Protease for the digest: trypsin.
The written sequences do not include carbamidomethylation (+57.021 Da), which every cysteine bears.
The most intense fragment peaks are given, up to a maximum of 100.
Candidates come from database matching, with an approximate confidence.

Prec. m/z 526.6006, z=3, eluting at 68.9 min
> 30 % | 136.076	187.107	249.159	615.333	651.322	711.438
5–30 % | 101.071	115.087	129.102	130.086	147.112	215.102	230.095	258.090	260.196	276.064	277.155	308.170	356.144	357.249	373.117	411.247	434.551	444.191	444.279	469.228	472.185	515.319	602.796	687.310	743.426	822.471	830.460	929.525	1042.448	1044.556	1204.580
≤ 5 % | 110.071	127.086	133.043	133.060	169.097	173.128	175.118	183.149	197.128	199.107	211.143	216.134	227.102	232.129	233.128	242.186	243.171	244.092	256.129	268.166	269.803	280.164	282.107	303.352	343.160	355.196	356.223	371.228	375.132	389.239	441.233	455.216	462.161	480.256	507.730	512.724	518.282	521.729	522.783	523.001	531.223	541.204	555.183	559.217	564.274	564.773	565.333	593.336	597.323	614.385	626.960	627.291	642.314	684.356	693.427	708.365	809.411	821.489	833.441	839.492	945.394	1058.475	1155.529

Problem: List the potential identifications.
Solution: LYPCDVSKPEEIK
Certainty: 0.99

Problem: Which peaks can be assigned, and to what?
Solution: y1-H2O = 129.102, y1-NH3 = 130.086, imm. C(cam) = 133.043, imm. Y = 136.076, y1 = 147.112, VS-H2O internal = 169.097, VS internal = 187.107, PE-CO internal = 199.107, DV internal = 215.102, SK internal = 216.134, PE internal = 227.102, PC-CO internal = 230.095, y2-H2O = 242.186, y2-NH3 = 243.171, a2 = 249.159, PC internal = 258.090, y2 = 260.196, CD internal = 276.064, b2 = 277.155, y5 2+ = 308.170, KPE internal = 355.196, PEE internal = 356.144, y3-H2O = 371.228, PCD internal = 373.117, CDV internal = 375.132, y3 = 389.239, y11 3+ = 434.551, CDVS internal = 462.161, PEEI internal = 469.228, PCDV internal = 472.185, y4 = 518.282, y9 2+ = 522.783, PCDVS internal = 559.217, y5-H2O = 597.323, y10 2+ = 602.796, y5 = 615.333, y11-H2O 2+ = 642.314, y11 2+ = 651.322, PCDVSK internal = 687.310, y6 = 743.426, y7 = 830.460, y8 = 929.525, y9 = 1044.556, y10 = 1204.580